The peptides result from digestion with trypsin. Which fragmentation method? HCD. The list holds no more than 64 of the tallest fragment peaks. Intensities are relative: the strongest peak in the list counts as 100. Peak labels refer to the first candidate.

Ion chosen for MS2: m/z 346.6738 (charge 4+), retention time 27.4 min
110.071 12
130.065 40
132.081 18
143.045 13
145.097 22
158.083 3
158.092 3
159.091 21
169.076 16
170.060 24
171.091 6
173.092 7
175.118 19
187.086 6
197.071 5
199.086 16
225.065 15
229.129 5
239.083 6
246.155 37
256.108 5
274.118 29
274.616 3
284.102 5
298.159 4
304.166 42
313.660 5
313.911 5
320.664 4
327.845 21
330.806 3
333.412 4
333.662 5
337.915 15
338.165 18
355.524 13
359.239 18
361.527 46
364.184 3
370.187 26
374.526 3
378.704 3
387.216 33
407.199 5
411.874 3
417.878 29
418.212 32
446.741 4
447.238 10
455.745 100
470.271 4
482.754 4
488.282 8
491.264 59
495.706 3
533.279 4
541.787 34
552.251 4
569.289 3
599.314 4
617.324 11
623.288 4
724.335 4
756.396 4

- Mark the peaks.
  110.07 imm H, 145.10 int. TA-CO, 158.09 y1-NH3, 159.09 imm W, 173.09 int. TA, 175.12 y1, 229.13 y2-NH3, 246.16 y2, 274.12 a2, 284.10 b2-H2O, 304.17 y7+++, 327.85 y8+++, 359.24 y3, 361.53 y9+++, 378.70 y6-NH3++, 387.22 y6++, 446.74 y7-H2O++, 455.75 y7++, 470.27 y4-H2O, 482.75 y8-NH3++, 488.28 y4, 491.26 y8++, 533.28 y9-NH3++, 541.79 y9++, 552.25 int. HREE, 599.31 y5-H2O, 617.32 y5, 756.40 y6-NH3

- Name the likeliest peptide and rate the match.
  DWTAHREEIAR (0.99)

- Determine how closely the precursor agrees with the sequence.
  The calculated m/z comes out at 346.6746, for an error of -2.2 ppm.